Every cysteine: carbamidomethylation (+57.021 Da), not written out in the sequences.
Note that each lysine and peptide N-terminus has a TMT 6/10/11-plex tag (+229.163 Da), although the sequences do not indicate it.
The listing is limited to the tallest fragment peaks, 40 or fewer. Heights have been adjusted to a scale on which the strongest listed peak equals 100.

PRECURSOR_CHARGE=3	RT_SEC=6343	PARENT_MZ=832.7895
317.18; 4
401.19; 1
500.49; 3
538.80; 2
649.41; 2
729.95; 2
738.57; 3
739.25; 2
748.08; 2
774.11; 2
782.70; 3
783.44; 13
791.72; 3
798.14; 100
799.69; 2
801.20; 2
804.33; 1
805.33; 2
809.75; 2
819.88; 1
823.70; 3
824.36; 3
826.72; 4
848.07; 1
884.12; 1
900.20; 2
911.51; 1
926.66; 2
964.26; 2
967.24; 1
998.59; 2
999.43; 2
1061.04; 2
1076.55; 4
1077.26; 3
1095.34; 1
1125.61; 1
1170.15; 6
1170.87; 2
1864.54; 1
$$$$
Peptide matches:
* DGVSAAAVVAEMASFLDTRK, very strong, 99%
Molecular formula: C103[13C]8H184N26[15N]2O34S
Theoretical neutral mass: 2495.3460 Da
Precursor error: +0.3 ppm
Cleavages seen: 5 of 19
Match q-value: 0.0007
Peak assignments: 649.41 (y9 2+) | 748.08 (y4) | 783.44 (b7-H2O) | 801.20 (b7) | 826.72 (precursor-H2O 3+) | 998.59 (y17 2+) | 1076.55 (y19 2+) | 1077.26 (y7-H2O)

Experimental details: Taxon: Mus musculus. Digested with trypsin. Acquired with CID fragmentation. Fragments were measured at unit resolution, so match them within 0.5 m/z.